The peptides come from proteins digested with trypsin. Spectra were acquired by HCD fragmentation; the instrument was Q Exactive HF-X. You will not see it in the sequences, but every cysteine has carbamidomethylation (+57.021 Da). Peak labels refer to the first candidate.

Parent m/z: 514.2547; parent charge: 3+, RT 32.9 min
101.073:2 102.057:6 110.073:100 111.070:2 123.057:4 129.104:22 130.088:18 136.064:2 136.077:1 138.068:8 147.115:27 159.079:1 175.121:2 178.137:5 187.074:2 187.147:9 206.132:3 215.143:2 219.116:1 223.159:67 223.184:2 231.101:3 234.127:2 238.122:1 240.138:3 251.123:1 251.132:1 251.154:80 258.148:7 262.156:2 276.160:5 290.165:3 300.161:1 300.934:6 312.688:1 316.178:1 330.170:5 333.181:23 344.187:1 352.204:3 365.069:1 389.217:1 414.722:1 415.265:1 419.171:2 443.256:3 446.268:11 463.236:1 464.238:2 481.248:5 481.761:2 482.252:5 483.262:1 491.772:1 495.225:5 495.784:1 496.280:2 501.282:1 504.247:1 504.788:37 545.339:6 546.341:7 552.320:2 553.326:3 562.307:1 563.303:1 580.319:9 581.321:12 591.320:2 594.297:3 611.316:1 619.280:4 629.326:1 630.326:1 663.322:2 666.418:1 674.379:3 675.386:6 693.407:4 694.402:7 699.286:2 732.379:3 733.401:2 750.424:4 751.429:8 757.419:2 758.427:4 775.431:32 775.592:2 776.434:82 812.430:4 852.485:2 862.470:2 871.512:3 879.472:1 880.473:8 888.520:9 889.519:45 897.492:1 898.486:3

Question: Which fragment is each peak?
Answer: 147.115 y1 +K; 389.217 y3 +NQ; 504.247 y4 +D; 619.280 y5 +D; 251.154 b2 +HL; 495.225 b4 +ED; 594.297 b5 +V; 129.104 y1-H2O; 130.088 y1-NH3; 258.148 y2-NH3; 663.322 b6-H2O; 223.159 a2; 352.204 a3; 101.073 Q immonium; 102.057 E immonium; 110.073 H immonium

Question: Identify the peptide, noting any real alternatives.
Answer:
* HLEDVSQLDDNQK, probability 98%
Another precursor seems to contribute: HLTEVLGEK (2+), giving 276.160 y2; 333.181 y3; 446.268 y4; 481.248 b4; 545.339 y5; 580.319 b5; 674.379 y6; 693.407 b6; 750.424 b7; 775.431 y7; 879.472 b8; 888.520 y8